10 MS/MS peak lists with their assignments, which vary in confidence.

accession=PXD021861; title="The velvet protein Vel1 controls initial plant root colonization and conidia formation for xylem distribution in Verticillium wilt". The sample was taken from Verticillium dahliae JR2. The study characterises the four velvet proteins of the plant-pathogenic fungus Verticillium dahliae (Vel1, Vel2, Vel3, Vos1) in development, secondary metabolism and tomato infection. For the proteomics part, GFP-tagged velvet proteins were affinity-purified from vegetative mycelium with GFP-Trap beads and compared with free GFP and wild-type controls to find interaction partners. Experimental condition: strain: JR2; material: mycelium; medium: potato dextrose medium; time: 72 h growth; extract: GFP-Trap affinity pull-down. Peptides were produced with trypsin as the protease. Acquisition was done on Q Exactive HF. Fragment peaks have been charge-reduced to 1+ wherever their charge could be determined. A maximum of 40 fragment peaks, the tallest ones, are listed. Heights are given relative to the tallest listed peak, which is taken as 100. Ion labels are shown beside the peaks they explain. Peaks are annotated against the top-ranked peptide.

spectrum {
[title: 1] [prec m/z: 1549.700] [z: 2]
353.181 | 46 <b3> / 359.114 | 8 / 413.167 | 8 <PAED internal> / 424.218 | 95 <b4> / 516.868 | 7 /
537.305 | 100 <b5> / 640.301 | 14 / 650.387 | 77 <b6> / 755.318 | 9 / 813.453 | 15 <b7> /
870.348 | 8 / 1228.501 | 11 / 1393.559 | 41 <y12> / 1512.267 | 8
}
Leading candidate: [-17.0265]-QIQAILYSTEEGFEIPAEDQVDDQETF
Estimated probability: 60%
Observed mass: 3097.385 Da

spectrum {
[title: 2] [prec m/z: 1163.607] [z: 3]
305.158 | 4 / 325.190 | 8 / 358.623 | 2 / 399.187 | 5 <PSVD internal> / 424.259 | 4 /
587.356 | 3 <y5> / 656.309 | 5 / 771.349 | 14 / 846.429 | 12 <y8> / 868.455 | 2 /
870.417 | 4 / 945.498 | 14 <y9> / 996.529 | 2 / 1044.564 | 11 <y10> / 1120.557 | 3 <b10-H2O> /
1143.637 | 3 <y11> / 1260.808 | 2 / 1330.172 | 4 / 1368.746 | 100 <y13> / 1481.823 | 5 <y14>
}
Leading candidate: EQSFFVSLTVPSVDSAVDVIPQVVVGSDAVELR
Estimated probability: 60%
Observed mass: 3487.799 Da

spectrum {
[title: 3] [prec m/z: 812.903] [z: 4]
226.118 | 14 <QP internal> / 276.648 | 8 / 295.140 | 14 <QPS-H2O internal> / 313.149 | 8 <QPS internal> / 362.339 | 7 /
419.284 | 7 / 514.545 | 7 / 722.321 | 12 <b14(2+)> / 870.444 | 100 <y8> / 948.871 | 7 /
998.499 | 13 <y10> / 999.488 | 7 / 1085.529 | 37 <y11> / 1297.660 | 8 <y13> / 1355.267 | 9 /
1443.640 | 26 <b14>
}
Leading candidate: TSSHSERPTSSTGQPSQPVIVSGAPQQNAQGK
Estimated probability: 60%
Observed mass: 3247.583 Da

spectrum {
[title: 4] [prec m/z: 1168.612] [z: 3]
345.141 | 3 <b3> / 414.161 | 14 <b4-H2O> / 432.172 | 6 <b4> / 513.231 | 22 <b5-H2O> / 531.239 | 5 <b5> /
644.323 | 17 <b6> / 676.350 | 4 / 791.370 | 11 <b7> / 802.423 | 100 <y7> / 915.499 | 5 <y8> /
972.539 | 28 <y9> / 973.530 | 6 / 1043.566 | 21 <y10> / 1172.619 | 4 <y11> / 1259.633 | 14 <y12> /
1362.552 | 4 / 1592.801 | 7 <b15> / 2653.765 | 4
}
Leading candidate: [+42.0106]-SSQSVLM[+15.9949]LGAGFVTRPTLDILSEAGIPVTVAC[+57.0215]R
Estimated probability: 90%
Molecular formula: C152H255N41O49S2
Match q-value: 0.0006
Observed mass: 3502.814 Da

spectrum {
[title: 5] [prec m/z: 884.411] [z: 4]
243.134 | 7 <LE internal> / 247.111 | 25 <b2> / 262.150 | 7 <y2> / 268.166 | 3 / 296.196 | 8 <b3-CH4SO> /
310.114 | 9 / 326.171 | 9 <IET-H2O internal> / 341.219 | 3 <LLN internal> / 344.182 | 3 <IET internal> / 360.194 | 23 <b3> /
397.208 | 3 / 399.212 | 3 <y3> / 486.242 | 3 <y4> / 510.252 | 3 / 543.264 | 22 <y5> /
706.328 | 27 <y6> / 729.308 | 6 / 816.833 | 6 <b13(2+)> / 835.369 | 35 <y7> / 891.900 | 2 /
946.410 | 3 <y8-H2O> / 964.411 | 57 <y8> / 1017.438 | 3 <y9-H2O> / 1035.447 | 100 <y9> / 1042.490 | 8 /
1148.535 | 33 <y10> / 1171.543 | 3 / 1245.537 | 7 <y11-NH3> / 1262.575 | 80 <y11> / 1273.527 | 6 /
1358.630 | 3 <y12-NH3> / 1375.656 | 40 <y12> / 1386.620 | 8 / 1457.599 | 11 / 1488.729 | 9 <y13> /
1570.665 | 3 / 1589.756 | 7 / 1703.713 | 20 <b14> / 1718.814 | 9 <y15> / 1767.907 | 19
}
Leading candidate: M[+15.9949]VLEC[+57.0215]QQHPDYSQAIETLLNLAEEYGSHSR
Estimated probability: 99%
Molecular formula: C150H232N42O53S2
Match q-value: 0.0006
Observed mass: 3533.615 Da

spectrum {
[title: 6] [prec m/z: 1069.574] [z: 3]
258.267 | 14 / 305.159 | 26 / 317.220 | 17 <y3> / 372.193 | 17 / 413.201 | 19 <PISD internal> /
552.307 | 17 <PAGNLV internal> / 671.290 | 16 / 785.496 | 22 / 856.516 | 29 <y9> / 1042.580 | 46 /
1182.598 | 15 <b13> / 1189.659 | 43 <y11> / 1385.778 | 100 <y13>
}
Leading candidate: NVGTPAGNLVTASPISDLNPVFWAANAVLVAK
Estimated probability: 60%
Observed mass: 3205.700 Da

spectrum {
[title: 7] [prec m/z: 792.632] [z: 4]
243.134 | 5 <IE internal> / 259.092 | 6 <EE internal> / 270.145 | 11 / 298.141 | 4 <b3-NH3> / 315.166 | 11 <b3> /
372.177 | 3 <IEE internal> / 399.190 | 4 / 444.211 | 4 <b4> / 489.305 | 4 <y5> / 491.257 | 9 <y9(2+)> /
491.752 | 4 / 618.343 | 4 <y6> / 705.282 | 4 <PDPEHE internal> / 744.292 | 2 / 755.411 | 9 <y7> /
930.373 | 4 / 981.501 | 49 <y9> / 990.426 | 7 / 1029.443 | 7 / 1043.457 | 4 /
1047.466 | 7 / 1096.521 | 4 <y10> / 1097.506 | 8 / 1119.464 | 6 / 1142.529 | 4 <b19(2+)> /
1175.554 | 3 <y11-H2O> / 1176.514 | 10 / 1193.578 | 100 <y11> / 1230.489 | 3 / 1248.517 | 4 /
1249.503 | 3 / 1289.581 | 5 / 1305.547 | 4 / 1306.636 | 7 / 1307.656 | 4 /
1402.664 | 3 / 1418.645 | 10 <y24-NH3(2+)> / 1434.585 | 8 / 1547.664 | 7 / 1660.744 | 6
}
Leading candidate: SNIEEFVDESHFQWIIPDPEHEAGTIK
Estimated probability: 90%
Molecular formula: C143H207N35O47
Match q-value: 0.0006
Observed mass: 3166.499 Da

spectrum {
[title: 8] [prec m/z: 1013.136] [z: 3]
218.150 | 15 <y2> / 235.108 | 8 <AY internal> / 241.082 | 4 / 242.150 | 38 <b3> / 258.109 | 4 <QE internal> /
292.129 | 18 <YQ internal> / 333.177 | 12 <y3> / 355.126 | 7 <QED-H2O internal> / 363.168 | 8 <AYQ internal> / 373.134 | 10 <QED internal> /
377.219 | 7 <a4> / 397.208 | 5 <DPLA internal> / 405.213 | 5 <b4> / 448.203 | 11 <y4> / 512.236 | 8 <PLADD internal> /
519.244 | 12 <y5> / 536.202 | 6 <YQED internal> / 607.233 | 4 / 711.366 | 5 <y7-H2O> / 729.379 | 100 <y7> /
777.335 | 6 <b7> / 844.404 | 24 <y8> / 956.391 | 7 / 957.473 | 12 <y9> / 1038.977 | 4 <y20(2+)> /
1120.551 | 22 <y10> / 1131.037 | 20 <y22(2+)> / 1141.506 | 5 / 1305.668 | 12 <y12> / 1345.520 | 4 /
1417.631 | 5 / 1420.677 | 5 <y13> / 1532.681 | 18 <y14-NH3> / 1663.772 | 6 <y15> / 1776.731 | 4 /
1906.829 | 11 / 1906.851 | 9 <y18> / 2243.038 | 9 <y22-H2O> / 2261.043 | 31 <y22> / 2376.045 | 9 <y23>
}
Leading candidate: GIAYQEDPSGLGGENEDGKYIDPLADDAK
Estimated probability: 99%
Molecular formula: C130H197N33O51
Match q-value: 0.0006
Observed mass: 3036.386 Da

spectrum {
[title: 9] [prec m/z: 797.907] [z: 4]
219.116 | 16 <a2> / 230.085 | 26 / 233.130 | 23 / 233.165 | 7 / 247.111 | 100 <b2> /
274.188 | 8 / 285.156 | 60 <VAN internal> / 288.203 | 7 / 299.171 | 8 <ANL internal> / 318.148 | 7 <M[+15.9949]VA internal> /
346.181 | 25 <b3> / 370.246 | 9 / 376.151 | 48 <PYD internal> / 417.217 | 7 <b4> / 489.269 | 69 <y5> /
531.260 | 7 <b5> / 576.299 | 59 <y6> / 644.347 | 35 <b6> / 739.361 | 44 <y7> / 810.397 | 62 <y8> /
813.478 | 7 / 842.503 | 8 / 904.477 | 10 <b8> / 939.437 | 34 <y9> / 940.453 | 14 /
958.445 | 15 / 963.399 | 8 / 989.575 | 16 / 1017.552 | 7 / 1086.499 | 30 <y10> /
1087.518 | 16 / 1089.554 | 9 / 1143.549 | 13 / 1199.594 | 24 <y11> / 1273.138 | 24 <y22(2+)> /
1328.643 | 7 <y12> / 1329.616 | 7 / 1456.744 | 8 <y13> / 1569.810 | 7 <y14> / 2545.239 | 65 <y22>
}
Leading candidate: VM[+15.9949]VANLPYDLTEEKLKELFEAYSPSSAK
Estimated probability: 99%
Molecular formula: C144H226N32O47S
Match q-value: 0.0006
Observed mass: 3187.599 Da

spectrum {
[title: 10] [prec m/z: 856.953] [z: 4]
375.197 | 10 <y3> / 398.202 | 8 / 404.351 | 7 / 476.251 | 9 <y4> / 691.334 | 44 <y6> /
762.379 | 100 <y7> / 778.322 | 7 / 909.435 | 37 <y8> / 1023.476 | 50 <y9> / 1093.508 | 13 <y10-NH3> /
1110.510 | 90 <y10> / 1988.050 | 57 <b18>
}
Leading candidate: [+42.0106]-SQSLRPYLQAVRSSLTSALTLSNFASQTAER
Estimated probability: 90%
Molecular formula: C147H242N44O50
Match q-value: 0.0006
Observed mass: 3423.783 Da